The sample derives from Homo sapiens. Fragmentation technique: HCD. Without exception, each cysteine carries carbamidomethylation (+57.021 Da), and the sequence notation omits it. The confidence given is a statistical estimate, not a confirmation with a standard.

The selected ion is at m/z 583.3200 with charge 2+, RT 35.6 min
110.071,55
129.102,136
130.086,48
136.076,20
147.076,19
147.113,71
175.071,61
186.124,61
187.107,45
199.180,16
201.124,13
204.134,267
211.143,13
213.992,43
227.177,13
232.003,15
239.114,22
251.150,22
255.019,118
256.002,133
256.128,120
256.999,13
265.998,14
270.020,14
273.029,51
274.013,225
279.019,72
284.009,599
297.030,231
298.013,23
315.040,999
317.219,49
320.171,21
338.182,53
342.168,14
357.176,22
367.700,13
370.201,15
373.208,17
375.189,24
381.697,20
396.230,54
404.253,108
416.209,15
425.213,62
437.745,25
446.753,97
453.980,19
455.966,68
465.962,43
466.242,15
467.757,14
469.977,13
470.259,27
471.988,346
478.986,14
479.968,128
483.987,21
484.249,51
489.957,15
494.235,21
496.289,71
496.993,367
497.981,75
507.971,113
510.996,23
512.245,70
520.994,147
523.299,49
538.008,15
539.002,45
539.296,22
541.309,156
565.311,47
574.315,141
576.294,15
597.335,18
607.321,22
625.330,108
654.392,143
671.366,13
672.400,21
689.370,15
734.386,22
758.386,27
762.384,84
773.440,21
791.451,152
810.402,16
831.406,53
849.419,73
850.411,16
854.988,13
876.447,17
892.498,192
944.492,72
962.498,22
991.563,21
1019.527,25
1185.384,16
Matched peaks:
147.113,y(1) +K
204.134,y(2) +G
317.219,y(3) +I
404.253,y(4) +S
541.309,y(5) +H
654.392,y(6) +L
791.451,y(7) +H
396.230,y(7)++
892.498,y(8) +T
446.753,y(8)++
991.563,y(9) +V
496.289,y(9)++
175.071,b(2) +SS
375.189,b(4) +VT
512.245,b(5) +H
625.330,b(6) +L
762.384,b(7) +H
381.697,b(7)++
849.419,b(8) +S
425.213,b(8)++
962.498,b(9) +I
1019.527,b(10) +G
129.102,y(1)-H2O
130.086,y(1)-NH3
186.124,y(2)-H2O
187.107,y(2)-NH3
523.299,y(5)-H2O
773.440,y(7)-H2O
437.745,y(8)-H2O++
256.128,b(3)-H2O
357.176,b(4)-H2O
494.235,b(5)-H2O
607.321,b(6)-H2O
831.406,b(8)-H2O
416.209,b(8)-H2O++
944.492,b(9)-H2O
147.076,a(2)
484.249,a(5)
597.335,a(6)
574.315,p-H2O++
320.171,int(VTH-H2O)
338.182,int(VTH)
110.071,Imm-H
Best match: SSVTHLHSIGK
Probability correct: 99%
Modified residues: none
Molecular formula: C50H84N16O16
Precursor mass error: +0.3 ppm
Intensity explained: 40%
Bond coverage: 9 of 10
Protein match: Carboxypeptidase M (CPM, P14384)
Protein's organism: Homo sapiens
Precursor neutral mass: 1164.625 Da
Order not shown by the fragments: none